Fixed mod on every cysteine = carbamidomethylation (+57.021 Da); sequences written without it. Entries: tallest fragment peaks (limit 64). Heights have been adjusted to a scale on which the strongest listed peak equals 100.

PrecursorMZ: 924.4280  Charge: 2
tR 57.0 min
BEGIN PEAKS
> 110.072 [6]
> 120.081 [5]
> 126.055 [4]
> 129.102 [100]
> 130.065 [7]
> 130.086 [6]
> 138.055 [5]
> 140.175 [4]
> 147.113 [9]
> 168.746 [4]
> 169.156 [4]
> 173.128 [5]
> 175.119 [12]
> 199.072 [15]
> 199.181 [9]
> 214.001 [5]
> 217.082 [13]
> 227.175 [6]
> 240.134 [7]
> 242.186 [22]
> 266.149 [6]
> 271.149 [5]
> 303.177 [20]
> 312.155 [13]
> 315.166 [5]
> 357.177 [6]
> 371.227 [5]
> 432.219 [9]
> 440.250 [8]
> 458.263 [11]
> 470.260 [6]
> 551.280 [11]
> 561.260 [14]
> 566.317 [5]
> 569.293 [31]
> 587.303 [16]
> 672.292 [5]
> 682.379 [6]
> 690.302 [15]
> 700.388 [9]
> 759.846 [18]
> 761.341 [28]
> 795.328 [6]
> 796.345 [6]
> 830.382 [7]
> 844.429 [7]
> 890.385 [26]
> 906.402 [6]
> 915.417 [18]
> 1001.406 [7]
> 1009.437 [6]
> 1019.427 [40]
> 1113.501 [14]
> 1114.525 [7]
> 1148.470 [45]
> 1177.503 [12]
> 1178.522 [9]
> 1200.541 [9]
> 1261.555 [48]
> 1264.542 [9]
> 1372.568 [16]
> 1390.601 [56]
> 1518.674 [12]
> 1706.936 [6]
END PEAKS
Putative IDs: {"ESLKELEEEAEEEQR": 0.99}
PTMs: none
Theoretical neutral mass: 1846.8432 Da
Precursor mass error: -1.0 ppm
Matched intensity: 58%
Bonds covered: 13 of 14
Order not fixed by the main ion series: E1-S2
Explained peaks: 1390.60 y11 | 1261.56 y10 | 1148.47 y9 | 1019.43 y8 | 569.29 b5-H2O | 761.34 y6 | 890.39 y7 | 242.19 internal LK | 303.18 y2 | 759.85 y12(2+) | 915.42 precursor-H2O(2+) | 587.30 b5 | 199.07 b2-H2O | 690.30 y5 | 561.26 y4 | 312.16 b3-H2O | 217.08 b2 | 175.12 y1 | 458.26 b4 | 700.39 b6 | 432.22 y3 | 440.25 b4-H2O | 682.38 b6-H2O | 672.29 y5-H2O | 371.23 internal LKE

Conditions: Sample source (organism): Homo sapiens. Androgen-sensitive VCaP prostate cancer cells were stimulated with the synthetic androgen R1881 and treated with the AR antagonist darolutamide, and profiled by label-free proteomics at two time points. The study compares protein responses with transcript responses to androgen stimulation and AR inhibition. Experimental condition: strain: VCaP; material: prostate cancer cell line. enzyme=trypsin. Instrument and fragmentation method: Q Exactive Plus, HCD.